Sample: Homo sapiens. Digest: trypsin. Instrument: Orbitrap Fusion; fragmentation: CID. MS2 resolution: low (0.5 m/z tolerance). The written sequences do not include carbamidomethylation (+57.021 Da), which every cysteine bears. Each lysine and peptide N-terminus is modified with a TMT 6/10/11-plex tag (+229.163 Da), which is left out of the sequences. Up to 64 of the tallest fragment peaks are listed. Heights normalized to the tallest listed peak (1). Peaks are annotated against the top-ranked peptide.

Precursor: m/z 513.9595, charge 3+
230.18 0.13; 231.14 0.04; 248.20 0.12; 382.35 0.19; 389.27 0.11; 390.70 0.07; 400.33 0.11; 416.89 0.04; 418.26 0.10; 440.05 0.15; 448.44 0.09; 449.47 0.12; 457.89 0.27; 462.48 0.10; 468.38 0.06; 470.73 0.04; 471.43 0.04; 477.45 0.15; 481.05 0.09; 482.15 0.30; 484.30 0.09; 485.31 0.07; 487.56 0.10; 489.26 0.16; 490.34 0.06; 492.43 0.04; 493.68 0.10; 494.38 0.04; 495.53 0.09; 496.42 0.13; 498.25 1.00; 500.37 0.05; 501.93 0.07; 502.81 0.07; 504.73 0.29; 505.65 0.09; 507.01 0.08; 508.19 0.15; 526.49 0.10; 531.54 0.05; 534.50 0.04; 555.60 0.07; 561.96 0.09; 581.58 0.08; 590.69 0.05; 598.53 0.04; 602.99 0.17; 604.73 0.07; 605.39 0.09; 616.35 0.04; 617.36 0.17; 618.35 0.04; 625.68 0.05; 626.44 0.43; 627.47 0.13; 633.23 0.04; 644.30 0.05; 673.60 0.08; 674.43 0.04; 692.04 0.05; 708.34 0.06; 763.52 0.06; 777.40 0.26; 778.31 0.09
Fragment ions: 382.35 (b5++ or b2-H2O); 389.27 (y7++); 400.33 (b2); 418.26 (y4); 457.89 (y8++); 462.48 (b6++); 489.26 (y5); 490.34 (y5 isotope); 508.19 (precursor-H2O+++); 526.49 (b7++); 561.96 (b8++ or y10-H2O++); 617.36 (y6); 626.44 (b4); 763.52 (b5); 777.40 (y7); 778.31 (y7 isotope)
Potential peptides:
1. GLLIHCQAGVSR [very strong]
PTMs: only the fixed ones
Molecular formula: C63[13C]4H115N20[15N]O18S
Calculated mass: 1538.8554 Da
Share of listed intensity explained: 33%
Backbone bonds with an ion: 6 of 11